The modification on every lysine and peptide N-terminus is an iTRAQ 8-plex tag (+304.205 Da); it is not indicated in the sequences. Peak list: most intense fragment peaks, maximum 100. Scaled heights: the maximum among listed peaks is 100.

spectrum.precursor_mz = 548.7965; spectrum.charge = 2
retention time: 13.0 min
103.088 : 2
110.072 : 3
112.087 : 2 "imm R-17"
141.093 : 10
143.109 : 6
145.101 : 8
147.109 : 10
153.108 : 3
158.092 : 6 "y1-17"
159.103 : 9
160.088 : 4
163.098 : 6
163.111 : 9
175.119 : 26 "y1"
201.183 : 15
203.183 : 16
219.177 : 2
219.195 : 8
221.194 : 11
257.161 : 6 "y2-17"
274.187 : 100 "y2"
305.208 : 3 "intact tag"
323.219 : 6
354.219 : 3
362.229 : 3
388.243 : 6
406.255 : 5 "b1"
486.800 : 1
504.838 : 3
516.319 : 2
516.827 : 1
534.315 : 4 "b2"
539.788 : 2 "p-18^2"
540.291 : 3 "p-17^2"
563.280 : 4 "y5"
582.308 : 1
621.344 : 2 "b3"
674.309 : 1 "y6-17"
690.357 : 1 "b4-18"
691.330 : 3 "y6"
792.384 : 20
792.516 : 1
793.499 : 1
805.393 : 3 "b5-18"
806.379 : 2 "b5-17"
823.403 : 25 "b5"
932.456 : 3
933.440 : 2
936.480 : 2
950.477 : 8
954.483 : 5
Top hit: TQSSDVR [0.95]
Modified residues: only the fixed ones; Monoisotopic mass: 1095.5827 Da; Cleavages seen: 5 of 6; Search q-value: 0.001; Precursor neutral mass: 1095.578 Da; Order taken from the database: S4-D5

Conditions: The sample: organism: Mus musculus; strain: C57BL/6; material: circulating small extracellular vesicles from blood; extract: ultracentrifugation-purified small extracellular vesicles, tryptic peptides; diet: control diet and high fat diet samples mixed (iTRAQ). The protease used was trypsin. Source instrument: Q Exactive.